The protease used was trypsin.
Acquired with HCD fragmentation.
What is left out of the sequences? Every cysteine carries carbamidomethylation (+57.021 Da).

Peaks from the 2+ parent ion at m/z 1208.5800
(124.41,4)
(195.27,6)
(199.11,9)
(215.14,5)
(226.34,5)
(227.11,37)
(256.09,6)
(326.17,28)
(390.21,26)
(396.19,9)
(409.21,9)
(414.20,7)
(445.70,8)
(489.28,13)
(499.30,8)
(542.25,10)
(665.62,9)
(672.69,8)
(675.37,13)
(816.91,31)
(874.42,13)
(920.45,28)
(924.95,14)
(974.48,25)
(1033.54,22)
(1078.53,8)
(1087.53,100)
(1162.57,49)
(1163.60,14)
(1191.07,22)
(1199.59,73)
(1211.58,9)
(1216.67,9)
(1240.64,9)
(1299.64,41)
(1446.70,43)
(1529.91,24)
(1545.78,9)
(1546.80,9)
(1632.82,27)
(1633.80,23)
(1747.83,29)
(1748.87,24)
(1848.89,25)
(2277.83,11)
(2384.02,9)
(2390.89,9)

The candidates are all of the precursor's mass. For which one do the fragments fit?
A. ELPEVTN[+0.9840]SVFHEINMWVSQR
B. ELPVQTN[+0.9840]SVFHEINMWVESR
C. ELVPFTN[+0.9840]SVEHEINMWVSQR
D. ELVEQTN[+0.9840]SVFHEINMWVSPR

Selected: A, ELPEVTN[+0.9840]SVFHEINMWVSQR. Count of matched b and y ions: 17 for A, 2 for B, 8 for C and 1 for D.

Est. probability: 0.90
Assigned peaks: 199.11 int. PE-28, 215.14 a2, 227.11 int. PE, 326.17 int. PEV, 390.21 y3, 489.28 y4, 542.25 int. PEVTN[+0.9840], 675.37 y5, 816.91 y13^2+, 874.42 y14^2+, 920.45 y7, 924.95 y15^2+, 974.48 y16^2+, 1033.54 y8, 1078.53 y18-18^2+, 1087.53 y18^2+, 1162.57 y9, 1199.59 prec-18^2+, 1299.64 y10, 1446.70 y11, 1545.78 y12, 1632.82 y13, 1747.83 y14, 1848.89 y15